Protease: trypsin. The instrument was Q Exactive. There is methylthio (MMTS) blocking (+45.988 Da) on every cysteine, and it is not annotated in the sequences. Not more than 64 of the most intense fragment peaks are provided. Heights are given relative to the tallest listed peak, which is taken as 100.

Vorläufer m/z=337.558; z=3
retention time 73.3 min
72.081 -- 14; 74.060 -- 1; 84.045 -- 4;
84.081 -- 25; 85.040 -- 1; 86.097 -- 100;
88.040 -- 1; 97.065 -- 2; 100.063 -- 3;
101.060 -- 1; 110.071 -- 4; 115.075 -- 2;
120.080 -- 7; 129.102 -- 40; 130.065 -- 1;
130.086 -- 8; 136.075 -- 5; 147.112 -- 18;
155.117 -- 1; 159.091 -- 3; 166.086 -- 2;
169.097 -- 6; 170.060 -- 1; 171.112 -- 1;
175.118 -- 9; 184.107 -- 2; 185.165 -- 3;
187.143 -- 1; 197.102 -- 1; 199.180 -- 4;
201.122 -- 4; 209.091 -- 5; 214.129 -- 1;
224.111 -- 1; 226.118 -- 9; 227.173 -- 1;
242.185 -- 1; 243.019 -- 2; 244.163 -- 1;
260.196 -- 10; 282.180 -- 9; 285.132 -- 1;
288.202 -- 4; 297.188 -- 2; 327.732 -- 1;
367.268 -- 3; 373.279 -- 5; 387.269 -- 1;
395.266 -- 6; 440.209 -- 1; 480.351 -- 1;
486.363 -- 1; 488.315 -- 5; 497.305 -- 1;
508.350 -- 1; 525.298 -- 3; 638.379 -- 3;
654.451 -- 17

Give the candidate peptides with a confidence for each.
LDKPAIILK 99%

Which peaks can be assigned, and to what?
{"y1++": 74.06, "immonium K-NH3": 84.08, "immonium L/I": 86.10, "immonium D": 88.04, "y1-H2O": 129.10, "y1-NH3": 130.09, "y1": 147.11, "internal-PA": 169.10, "y3++": 187.14, "internal-II-CO": 199.18, "a2": 201.12, "internal-II": 227.17, "y2-H2O": 242.19, "y2": 260.20, "internal-PAI": 282.18, "internal-KPA": 297.19, "y6++": 327.73, "y3": 373.28, "internal-PAII": 395.27, "y4": 486.36, "a5": 497.31, "internal-PAIIL": 508.35, "b5": 525.30, "b6": 638.38, "y6": 654.45}

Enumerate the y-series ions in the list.
y1, y2, y3, y4 and y6.

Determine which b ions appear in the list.
b5 and b6.

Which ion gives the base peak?
The identity of the m/z 86.097 peak is immonium L/I: the immonium ion of leucine or isoleucine.

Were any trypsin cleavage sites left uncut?
Missed cleavages: none.